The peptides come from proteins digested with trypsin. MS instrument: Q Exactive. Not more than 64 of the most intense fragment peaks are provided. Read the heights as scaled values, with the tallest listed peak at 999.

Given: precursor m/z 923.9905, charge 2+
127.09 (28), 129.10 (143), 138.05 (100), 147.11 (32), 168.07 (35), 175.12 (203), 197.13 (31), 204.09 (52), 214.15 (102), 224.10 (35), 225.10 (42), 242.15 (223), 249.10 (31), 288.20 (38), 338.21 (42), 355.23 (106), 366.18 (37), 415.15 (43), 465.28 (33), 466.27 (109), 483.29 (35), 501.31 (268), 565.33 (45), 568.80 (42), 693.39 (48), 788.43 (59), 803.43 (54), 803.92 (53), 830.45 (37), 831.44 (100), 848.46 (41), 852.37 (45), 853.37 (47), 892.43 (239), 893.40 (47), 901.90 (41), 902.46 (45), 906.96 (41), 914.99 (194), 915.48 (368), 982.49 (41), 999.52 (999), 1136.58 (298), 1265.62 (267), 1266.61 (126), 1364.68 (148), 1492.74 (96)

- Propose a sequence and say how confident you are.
  QLLQVEHPNATDVVQR - 0.99

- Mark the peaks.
  y9 (999.52), precursor-NH3^2 (915.48), y10 (1136.58), y4 (501.31), y11 (1265.62), b2 (242.15), y1 (175.12), precursor-H2O^2 (914.99), y12 (1364.68), b4-NH3 (466.27), b3 (355.23), a2 (214.15), b7-NH3 (831.44), y13 (1492.74), y7 (788.43), y14^2 (803.43), b6-H2O (693.39), b5-NH3 (565.33), y8 (902.46), y10^2 (568.80), b3-NH3 (338.21), b7 (848.46), y9-NH3 (982.49), b7-H2O (830.45), b4 (483.29), b4-H2O (465.28)

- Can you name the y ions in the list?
  y1, y4, y7, y8, y9, y10, y11, y12, y13 and y14.

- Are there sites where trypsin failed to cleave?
  Missed sites: 0.

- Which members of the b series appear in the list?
  b2, b3, b4 and b7.